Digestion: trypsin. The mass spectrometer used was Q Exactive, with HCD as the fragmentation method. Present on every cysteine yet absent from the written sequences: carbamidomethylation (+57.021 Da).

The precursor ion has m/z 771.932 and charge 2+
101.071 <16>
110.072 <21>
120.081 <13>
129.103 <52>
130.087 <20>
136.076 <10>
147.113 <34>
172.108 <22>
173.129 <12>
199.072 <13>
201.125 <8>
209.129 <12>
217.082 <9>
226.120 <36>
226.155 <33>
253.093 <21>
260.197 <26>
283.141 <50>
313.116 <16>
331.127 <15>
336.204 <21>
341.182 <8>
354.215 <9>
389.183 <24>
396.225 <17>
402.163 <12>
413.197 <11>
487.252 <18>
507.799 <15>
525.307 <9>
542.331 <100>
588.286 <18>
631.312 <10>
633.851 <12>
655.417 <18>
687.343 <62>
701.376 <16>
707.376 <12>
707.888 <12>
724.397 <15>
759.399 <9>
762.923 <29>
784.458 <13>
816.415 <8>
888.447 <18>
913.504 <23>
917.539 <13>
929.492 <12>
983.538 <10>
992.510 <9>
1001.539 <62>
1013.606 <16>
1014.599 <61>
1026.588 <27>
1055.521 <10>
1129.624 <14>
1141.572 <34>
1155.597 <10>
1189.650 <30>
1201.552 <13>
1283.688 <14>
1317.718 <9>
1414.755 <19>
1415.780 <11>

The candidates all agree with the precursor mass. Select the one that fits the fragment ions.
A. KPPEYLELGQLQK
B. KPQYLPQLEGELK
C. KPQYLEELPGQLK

C, that is, KPQYLEELPGQLK. Matched b and y ions stand at 6 for A, 11 for B and 17 for C.

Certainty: almost certain, 99%
Ion assignments:
- 147.113: y1
- 260.197: y2
- 542.331: y5
- 655.417: y6
- 784.458: y7
- 913.504: y8
- 1026.588: y9
- 1189.650: y10
- 1317.718: y11
- 1414.755: y12
- 707.888: y12++
- 226.155: b2
- 354.215: b3
- 759.399: b6
- 888.447: b7
- 1001.539: b8
- 1155.597: b10
- 129.103: y1-H2O
- 130.087: y1-NH3
- 525.307: y5-NH3
- 209.129: b2-NH3
- 336.204: b3-H2O
- 983.538: b8-H2O
- 762.923: p-H2O++
- 226.120: int(PQ)
- 283.141: int(PGQ)
- 389.183: int(PQY)
- 396.225: int(LPGQ)
- 631.312: int(PQYLE)
- 101.071: imm Q
- 136.076: imm Y